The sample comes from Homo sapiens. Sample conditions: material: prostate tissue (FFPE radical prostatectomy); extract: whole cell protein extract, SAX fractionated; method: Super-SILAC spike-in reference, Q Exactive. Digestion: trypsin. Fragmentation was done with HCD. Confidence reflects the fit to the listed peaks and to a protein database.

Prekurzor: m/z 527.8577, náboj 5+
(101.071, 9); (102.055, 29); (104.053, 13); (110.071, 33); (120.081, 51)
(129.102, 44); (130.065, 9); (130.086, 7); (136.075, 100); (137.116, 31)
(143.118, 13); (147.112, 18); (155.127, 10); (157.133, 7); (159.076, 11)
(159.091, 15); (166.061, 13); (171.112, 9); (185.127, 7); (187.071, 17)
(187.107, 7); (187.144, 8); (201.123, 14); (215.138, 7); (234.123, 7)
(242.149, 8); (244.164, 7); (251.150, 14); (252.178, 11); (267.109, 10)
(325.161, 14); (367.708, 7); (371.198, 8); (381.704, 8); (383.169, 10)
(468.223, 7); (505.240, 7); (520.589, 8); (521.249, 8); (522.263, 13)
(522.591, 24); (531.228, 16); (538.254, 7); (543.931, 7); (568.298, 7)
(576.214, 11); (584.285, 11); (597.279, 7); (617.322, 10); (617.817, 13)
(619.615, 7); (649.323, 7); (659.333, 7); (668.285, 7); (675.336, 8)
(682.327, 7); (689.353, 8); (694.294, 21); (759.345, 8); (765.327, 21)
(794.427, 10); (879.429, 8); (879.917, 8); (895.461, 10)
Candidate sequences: {"IHFHNLQGEKFYN(deam)AGLAYC(cam)HSK": "tentative", "IHFHNLQ(deam)GEKFYNAGLAYC(cam)HSK": "speculative"}
The doubt is over which residue is modified.
Labelled peaks, taking the likeliest candidate: 147.112 is y1, 371.198 is y3, 531.228 is y4, 694.294 is y5, 765.327 is y6, 383.169 is y6²⁺, 468.223 is y8²⁺, 520.589 is y13³⁺, 505.240 is y21⁵⁺, 251.150 is b2, 649.323 is b5, 325.161 is b5²⁺, 381.704 is b6²⁺, 543.931 is b13³⁺, 879.429 is b15²⁺, 129.102 is y1-H2O, 130.086 is y1-NH3, 143.118 is internal GL-CO, 157.133 is internal LA-CO, 159.076 is internal GE-CO, 171.112 is internal GL, 185.127 is internal LA, 187.071 is internal GE, 242.149 is internal LQ, 101.071 is Imm-Q, 102.055 is Imm-E, 110.071 is Imm-H, 120.081 is Imm-F, 136.075 is Imm-Y